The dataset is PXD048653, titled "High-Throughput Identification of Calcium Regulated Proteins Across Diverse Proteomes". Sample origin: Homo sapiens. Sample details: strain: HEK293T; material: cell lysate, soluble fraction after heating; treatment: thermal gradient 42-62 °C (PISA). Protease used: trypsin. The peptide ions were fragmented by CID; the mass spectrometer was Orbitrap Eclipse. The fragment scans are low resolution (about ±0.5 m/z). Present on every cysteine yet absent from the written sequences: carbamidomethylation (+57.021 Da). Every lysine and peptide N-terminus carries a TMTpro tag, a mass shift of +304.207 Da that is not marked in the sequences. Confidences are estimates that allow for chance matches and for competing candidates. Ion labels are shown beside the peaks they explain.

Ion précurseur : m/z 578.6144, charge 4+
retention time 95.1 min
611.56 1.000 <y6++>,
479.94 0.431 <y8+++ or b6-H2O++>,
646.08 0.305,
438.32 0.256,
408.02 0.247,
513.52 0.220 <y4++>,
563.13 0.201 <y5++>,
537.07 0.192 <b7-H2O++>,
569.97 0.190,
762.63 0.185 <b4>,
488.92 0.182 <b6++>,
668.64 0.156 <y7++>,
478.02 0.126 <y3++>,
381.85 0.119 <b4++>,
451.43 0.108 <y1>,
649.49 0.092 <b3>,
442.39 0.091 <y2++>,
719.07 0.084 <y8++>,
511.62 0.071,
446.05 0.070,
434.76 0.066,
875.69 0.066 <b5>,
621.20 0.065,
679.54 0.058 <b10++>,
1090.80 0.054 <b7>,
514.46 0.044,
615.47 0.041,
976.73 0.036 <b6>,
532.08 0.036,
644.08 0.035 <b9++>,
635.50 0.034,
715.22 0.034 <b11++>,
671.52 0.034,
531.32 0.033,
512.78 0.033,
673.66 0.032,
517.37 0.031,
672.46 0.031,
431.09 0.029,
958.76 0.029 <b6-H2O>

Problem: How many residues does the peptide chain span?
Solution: It contains 13 residues.

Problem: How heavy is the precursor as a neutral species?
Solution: It is 2310.428 Da, since (m/z − 1.00728) × 4 gives that value.

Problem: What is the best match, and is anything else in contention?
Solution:
#1 NVMILTNPVAAKK: 0.99

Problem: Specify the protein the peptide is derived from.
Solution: Testin (TES, Q9UGI8), residues 90 to 102.

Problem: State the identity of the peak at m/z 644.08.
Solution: mz=644.08; ion=b9++; description=the first 9 residues (NVMILTNPV), charge 2+

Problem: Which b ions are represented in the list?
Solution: b3, b4, b5, b6, b7, b9, b10 and b11.

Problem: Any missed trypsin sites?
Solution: The number of missed sites is 1: after K12.